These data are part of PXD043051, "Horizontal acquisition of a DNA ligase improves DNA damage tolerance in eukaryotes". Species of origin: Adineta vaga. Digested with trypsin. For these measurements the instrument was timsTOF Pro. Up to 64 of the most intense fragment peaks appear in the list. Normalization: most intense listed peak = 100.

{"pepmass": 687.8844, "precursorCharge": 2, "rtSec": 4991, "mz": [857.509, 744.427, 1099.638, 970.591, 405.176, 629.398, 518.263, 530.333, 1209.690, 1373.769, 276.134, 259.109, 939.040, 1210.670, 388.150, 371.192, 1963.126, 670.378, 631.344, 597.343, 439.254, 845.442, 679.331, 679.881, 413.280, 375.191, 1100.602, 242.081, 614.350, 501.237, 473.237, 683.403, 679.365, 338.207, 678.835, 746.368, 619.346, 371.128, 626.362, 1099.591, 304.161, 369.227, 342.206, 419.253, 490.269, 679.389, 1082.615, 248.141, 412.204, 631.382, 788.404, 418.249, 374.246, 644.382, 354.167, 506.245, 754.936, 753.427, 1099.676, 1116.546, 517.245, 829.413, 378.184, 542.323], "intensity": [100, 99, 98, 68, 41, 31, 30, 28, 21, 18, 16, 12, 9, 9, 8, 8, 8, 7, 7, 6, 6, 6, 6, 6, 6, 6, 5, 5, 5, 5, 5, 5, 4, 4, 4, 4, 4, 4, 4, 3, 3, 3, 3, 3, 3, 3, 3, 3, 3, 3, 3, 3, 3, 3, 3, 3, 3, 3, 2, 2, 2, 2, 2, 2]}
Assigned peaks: 248.14 (a2), 259.11 (b2-NH3), 276.13 (b2), 304.16 (y2), 371.19 (int. QEL), 388.15 (b3-NH3), 405.18 (b3), 490.27 (a4), 501.24 (b4-NH3), 518.26 (b4), 614.35 (y10++), 629.40 (y5), 631.34 (b5), 679.37 (p-NH3++), 744.43 (y6), 746.37 (b6), 857.51 (y7), 970.59 (y8), 1082.62 (y9-NH3), 1099.64 (y9), 1209.69 (y10-H2O), 1210.67 (y10-NH3)
Sequences that fit: {"FQELIDILVER": "confident"}
Mods: none | Elemental formula: C63H103N15O19 | Calculated mass: 1373.7555 Da | Precursor mass error: -0.9 ppm | Explained intensity: 73% | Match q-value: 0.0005 | Neutral mass: 1373.754 Da | Order not shown by the fragments: I7-V9, E10-R11